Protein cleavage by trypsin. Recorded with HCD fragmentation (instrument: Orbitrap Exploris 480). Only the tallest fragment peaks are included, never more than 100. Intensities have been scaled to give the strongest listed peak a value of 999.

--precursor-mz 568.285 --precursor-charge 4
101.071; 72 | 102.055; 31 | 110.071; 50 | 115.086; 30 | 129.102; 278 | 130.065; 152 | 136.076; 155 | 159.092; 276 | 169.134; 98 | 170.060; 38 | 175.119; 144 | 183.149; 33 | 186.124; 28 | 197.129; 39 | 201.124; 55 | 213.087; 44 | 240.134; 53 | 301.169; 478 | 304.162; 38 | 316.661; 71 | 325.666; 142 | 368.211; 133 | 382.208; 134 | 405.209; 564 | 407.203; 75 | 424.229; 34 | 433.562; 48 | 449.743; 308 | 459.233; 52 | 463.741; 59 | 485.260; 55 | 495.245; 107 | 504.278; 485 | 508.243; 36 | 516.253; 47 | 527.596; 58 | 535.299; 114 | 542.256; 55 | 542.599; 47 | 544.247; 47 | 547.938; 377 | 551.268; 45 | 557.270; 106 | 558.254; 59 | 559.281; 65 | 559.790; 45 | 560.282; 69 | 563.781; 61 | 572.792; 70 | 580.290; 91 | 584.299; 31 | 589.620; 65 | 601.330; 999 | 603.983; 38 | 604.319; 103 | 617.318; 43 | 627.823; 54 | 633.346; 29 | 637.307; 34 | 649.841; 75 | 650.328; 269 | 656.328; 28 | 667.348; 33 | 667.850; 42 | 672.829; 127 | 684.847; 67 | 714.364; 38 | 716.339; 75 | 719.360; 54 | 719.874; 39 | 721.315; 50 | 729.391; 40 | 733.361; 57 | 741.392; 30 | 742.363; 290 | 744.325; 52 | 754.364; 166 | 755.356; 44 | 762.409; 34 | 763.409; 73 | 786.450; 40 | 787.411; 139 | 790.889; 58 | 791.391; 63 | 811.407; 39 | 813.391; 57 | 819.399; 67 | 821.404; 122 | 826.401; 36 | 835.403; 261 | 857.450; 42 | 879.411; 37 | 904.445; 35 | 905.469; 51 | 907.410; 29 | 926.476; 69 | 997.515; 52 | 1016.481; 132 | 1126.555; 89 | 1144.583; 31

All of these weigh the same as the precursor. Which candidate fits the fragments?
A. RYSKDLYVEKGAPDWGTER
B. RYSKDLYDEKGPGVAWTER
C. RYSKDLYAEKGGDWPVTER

Chosen: C (RYSKDLYAEKGGDWPVTER). The matched b and y ions number 14 for A, 15 for B and 31 for C.

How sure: secure, 99%
Peak assignments: 175.12: y1; 304.16: y2; 405.21: y3; 504.28: y4; 601.33: y5; 301.17: y5(2+); 787.41: y6; 1016.48: y9; 1144.58: y10; 572.79: y10(2+); 637.31: y11(2+); 672.83: y12(2+); 754.36: y13(2+); 407.20: b3; 535.30: b4; 650.33: b5; 325.67: b5(2+); 763.41: b6; 382.21: b6(2+); 926.48: b7; 463.74: b7(2+); 997.52: b8; 1126.56: b9; 563.78: b9(2+); 627.82: b10(2+); 684.85: b12(2+); 742.36: b13(2+); 495.25: b13(3+); 835.40: b14(2+); 557.27: b14(3+); 589.62: b15(3+); 584.30: y5-NH3; 316.66: b5-H2O(2+); 733.36: b13-H2O(2+); 826.40: b14-H2O(2+); 169.13: int(PV-CO); 186.12: int(KG); 197.13: int(PV); 201.12: int(VT); 102.06: imm. E; 136.08: imm. Y; 159.09: imm. W